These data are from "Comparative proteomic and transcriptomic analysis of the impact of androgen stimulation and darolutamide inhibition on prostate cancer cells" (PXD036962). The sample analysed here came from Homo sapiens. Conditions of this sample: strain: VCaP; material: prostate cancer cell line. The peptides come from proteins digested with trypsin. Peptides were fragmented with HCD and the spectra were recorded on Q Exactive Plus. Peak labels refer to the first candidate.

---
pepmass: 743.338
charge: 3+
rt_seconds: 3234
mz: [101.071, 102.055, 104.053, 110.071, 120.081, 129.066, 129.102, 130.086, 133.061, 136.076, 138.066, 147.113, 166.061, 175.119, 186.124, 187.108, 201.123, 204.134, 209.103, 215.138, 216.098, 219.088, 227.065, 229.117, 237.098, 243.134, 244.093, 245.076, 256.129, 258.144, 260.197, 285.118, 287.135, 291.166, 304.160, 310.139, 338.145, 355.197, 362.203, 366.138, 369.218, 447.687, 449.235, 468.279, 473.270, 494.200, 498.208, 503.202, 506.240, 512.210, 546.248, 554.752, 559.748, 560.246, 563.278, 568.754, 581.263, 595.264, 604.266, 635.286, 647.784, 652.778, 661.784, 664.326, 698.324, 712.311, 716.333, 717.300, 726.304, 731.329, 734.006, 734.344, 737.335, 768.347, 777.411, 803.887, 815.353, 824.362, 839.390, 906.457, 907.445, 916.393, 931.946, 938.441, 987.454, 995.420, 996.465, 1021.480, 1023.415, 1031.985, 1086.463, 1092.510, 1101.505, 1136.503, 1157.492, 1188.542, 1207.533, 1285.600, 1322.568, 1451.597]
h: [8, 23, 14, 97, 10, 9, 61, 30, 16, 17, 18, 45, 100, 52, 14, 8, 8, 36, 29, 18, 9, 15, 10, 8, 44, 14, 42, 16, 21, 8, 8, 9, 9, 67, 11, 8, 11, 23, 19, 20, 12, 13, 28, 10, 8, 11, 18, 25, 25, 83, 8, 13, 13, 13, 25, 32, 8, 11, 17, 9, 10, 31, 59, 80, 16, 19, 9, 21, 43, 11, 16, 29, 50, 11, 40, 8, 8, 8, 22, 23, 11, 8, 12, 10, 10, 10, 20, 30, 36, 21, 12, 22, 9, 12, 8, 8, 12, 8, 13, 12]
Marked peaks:
- y1, 147.113
- y2, 204.134
- y3, 291.166
- y4, 362.203
- y5, 449.235
- y6, 563.278
- y7, 664.326
- y8, 777.411
- y9, 906.457
- y10, 1021.480
- y11, 1092.510
- y17++, 931.946
- y18++, 996.465
- y19++, 1031.985
- b1, 166.061
- b2, 237.098
- b3, 366.138
- b4, 494.200
- b7++, 447.687
- b8, 1023.415
- b8++, 512.210
- b9, 1136.503
- b9++, 568.754
- b10, 1207.533
- b10++, 604.266
- b11, 1322.568
- b11++, 661.784
- b12, 1451.597
- b12++, 726.304
- y1-H2O, 129.102
- y1-NH3, 130.086
- y2-H2O, 186.124
- y2-NH3, 187.108
- y6-NH3, 546.248
- y14-H2O++, 716.333
- y18-H2O++, 987.454
- b2-H2O, 219.088
- b8-H2O++, 503.202
- b9-H2O++, 559.748
- b10-H2O++, 595.264
- b11-H2O++, 652.778
- b12-H2O++, 717.300
- b14-H2O++, 824.362
- a1, 138.066
- a2, 209.103
- a3, 338.145
- a8, 995.420
- precursor-H2O+++, 737.335
- int IT, 215.138
- int TN, 216.098
- int DE-H2O, 227.065
- int EL, 243.134
- int DE, 245.076
- Q immonium, 101.071
- E immonium, 102.055
- H immonium, 110.071
- b9-H2O++ isotope, 560.246
Putative IDs: {"[+27.9949]-HAEQERDELADEITNSASGK": "very likely"}
Backbone bonds with an ion: 17 of 19; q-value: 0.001; Order taken from the database: E5-D7